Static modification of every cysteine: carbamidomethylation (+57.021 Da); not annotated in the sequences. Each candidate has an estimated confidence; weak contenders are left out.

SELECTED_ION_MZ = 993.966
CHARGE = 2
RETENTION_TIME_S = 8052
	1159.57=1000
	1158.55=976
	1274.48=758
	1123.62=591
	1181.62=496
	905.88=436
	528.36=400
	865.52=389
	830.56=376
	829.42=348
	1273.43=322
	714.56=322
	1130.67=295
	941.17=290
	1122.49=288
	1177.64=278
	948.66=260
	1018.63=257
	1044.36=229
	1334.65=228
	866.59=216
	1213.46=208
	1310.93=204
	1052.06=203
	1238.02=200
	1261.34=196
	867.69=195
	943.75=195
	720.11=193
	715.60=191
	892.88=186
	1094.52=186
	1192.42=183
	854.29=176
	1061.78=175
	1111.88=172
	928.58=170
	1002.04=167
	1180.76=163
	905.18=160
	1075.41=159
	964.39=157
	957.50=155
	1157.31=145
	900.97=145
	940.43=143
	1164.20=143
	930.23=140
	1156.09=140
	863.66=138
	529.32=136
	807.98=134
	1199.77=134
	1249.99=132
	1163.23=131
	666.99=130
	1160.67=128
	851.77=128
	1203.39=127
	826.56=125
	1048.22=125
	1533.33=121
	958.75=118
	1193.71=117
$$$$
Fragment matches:
1158.55: y11
528.36: b4
865.52: y8
829.42: b6
1273.43: y12
714.56: b5
1122.49: b9
866.59: y8 M+1
715.60: b5 M+1
964.39: y9
529.32: b4 M+1
1193.71: b10
Suggested sequence: DWLLWDPPVAQNPDSSF, probability 90%
Calculated monoisotopic mass: 1985.9159 Da; Bond coverage: 6 of 16; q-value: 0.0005; Protein match: Pyruvyl transferase 1 (pvg1, Q9UT27); Residues whose order the peaks leave open: D1-L4, Q11-F17

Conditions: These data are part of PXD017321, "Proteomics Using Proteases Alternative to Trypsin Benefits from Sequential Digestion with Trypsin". Sampled organism(s): Schizosaccharomyces pombe OY26. The sample: strain: oy26; material: whole cell lysate; extract: in-gel digest with AspN. Peptides were produced with Asp-N as the protease. Data were collected with CID fragmentation on LTQ Orbitrap Elite. The fragment scans are low resolution (about ±0.5 m/z).